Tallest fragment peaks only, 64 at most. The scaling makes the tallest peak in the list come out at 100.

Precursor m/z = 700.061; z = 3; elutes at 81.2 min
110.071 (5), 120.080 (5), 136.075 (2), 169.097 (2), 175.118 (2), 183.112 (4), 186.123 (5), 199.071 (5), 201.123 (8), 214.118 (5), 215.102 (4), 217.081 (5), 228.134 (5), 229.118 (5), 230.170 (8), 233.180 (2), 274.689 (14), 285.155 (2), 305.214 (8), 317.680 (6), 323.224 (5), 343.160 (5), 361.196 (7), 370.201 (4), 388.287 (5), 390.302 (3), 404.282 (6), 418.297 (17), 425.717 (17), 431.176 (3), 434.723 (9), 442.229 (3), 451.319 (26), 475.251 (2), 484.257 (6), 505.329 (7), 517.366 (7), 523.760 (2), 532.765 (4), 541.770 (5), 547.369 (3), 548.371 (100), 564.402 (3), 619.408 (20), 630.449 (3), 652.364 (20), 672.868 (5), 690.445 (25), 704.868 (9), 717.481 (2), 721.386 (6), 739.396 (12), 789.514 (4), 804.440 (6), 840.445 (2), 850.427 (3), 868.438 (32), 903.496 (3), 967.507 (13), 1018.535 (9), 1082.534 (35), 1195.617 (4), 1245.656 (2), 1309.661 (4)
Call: [+304.2071]-ISM[+15.9949]SEVDLNVAAPK[+304.2071], 0.99
Formula: C79[13C]14H158N18[15N]4O29S
Calculated monoisotopic mass: 2097.1637 Da
Cleavages seen: 13 of 13
Species: Homo sapiens
Measured neutral mass: 2097.161 Da
Residues whose order the peaks leave open: none
Fragment assignments: [(548.37, "y(2)"), (1082.53, "b(7)"), (868.44, "b(5)"), (451.32, "y(1)"), (690.45, "y(4)"), (652.36, "b(3)"), (619.41, "y(3)"), (418.30, "b(1)"), (274.69, "y(2)²⁺"), (967.51, "b(6)"), (739.40, "b(4)"), (1018.54, "b(7)-CH4SO"), (201.12, "int EV-CO"), (305.21, "whole tag"), (505.33, "b(2)"), (804.44, "b(5)-CH4SO"), (721.39, "b(4)-H2O"), (186.12, "int NV-CO"), (229.12, "int EV"), (199.07, "int SE-H2O"), (217.08, "int SE"), (343.16, "int DLN"), (228.13, "int LN"), (214.12, "int NV"), (1195.62, "b(8)"), (1309.66, "b(9)"), (215.10, "int VD"), (789.51, "y(5)"), (442.23, "int VDLN"), (850.43, "b(5)-H2O"), (431.18, "int SEVD"), (390.30, "a(1)"), (840.45, "a(5)"), (285.16, "int NVA"), (1245.66, "b(9)-CH4SO"), (169.10, "int AP")]

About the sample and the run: Species sampled: Homo sapiens. The sample was digested using trypsin. Instrument: Orbitrap Exploris 480 (fragmentation by HCD).